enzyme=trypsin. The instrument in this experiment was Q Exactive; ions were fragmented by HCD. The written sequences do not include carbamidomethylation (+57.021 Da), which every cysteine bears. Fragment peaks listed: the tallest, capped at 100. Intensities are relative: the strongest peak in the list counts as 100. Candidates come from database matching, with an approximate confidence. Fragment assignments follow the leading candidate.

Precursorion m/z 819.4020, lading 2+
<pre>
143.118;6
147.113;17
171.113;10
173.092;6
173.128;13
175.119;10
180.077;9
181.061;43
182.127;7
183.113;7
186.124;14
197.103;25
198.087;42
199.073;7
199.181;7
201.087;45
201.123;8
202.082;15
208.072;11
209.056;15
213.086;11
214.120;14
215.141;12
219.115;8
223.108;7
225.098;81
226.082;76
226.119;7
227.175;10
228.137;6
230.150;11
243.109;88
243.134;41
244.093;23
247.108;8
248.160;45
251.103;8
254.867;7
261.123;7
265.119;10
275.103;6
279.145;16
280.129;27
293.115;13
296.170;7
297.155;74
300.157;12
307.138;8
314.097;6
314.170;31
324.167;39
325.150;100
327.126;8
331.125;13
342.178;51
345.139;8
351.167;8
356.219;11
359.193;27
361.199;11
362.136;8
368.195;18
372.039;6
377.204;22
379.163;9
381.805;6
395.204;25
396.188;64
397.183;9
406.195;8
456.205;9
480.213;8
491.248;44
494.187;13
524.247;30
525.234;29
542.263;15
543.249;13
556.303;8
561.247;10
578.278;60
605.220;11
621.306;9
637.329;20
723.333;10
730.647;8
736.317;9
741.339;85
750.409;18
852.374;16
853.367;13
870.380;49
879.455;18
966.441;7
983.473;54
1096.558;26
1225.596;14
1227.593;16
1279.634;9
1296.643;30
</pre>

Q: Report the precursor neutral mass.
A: 1636.789 Da, found by subtracting 1.00728 from the m/z and multiplying the difference by 2.

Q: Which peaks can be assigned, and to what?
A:
147.11,y1
248.16,y2
377.20,y3
491.25,y4
578.28,y5
741.34,y6
870.38,y7
983.47,y8
1096.56,y9
1225.60,y10
1296.64,y11
243.11,b2
342.18,b3
542.26,b5
230.15,y2-H2O
359.19,y3-H2O
561.25,y5-NH3
723.33,y6-H2O
852.37,y7-H2O
853.37,y7-NH3
966.44,y8-NH3
225.10,b2-H2O
226.08,b2-NH3
324.17,b3-H2O
325.15,b3-NH3
395.20,b4-H2O
396.19,b4-NH3
524.25,b5-H2O
525.23,b5-NH3
637.33,b6-H2O
750.41,b7-H2O
879.46,b8-H2O
143.12,int. VA-CO
171.11,int. VA
173.09,int. AE-CO
186.12,int. NV-CO
199.18,int. LL-CO
201.09,int. AE
202.08,int. SN
214.12,int. NV
215.14,int. EL-CO
223.11,int. YS-CO
227.18,int. LL
243.13,int. EL
244.09,int. NE
251.10,int. YS
265.12,int. EY-CO
275.10,int. EY-H2O
293.12,int. EY
300.16,int. VAE
314.17,int. AEL
331.13,int. SNE
345.14,int. NET
356.22,int. ELL
406.20,int. LEY
494.19,int. EYSN

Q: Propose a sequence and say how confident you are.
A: QNVAELLEYSNETK (prob. 0.99)

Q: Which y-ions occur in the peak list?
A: y1, y2, y3, y4, y5, y6, y7, y8, y9, y10 and y11.

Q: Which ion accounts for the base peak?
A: For m/z 325.150, the assignment is b3-NH3: the first 3 residues (QNV), charge 1+ after loss of ammonia.